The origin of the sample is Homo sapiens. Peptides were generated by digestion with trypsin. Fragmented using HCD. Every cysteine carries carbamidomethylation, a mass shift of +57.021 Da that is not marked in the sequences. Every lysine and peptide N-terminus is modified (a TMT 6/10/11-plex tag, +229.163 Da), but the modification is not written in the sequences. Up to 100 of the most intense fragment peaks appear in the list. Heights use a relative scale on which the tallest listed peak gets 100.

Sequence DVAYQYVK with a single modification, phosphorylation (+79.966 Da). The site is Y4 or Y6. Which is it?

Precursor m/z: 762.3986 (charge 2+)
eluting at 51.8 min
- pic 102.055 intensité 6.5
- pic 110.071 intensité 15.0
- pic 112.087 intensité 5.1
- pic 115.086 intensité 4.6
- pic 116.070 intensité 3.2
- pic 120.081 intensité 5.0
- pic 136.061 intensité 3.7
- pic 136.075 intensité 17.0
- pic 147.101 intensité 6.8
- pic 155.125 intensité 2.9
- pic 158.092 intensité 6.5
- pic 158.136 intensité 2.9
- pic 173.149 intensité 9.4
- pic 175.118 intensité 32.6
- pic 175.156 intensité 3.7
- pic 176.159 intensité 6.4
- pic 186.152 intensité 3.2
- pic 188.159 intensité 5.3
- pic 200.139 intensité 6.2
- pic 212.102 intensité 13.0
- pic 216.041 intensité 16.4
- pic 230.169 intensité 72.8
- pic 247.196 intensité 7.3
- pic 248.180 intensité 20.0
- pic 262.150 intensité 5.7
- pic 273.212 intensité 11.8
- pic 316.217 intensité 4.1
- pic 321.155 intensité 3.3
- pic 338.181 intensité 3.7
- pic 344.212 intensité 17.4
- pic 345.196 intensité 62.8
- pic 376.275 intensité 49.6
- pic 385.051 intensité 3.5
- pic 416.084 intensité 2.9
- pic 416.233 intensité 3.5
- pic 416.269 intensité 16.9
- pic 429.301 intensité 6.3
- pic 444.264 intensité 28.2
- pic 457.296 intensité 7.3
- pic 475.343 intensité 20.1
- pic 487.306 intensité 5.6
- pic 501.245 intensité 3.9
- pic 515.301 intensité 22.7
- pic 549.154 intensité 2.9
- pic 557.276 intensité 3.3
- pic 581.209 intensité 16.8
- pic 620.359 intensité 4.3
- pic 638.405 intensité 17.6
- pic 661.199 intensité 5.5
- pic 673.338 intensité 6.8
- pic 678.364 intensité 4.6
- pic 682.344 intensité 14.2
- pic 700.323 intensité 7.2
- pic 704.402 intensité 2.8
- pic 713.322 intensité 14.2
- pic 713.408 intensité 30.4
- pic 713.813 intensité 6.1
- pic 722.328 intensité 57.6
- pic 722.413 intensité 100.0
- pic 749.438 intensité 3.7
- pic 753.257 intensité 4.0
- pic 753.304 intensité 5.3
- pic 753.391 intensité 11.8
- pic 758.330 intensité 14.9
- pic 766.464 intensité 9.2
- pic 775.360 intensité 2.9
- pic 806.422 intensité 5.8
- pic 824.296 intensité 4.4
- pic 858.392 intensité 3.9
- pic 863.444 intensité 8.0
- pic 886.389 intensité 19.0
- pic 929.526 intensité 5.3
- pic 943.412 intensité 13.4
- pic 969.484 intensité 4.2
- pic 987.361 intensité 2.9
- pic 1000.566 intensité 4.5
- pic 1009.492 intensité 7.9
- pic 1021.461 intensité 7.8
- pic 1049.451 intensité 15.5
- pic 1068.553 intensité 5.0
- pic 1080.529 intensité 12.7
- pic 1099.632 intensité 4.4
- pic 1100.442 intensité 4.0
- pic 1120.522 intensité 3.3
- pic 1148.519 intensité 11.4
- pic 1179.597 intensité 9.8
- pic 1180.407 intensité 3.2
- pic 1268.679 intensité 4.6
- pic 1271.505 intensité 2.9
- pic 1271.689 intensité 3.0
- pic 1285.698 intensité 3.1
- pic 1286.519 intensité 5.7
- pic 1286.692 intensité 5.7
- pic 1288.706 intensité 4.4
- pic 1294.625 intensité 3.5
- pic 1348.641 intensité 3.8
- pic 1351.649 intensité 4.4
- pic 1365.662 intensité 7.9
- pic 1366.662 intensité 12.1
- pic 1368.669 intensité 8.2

What is seen for y3 at 638.405, b4 at 758.330 and b5 at 886.389 fits Y4 and does not fit Y6. It is on Y4, making the peptide DVAY(ph)QYVK.

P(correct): 0.99
Fragment ions: 376.275 y1, 475.343 y2, 638.405 y3, 766.464 y4, 1009.492 y5, 1080.529 y6, 1179.597 y7, 345.196 b1, 444.264 b2, 515.301 b3, 758.330 b4, 886.389 b5, 1049.451 b6, 1148.519 b7, 749.438 y4-17, 416.269 a2, 487.306 a3, 858.392 a5, 1021.461 a6, 1120.522 a7, 713.408 p-98^2, 753.391 p-18^2, 136.075 immonium Y, 216.041 immonium Y(ph), 230.169 whole tag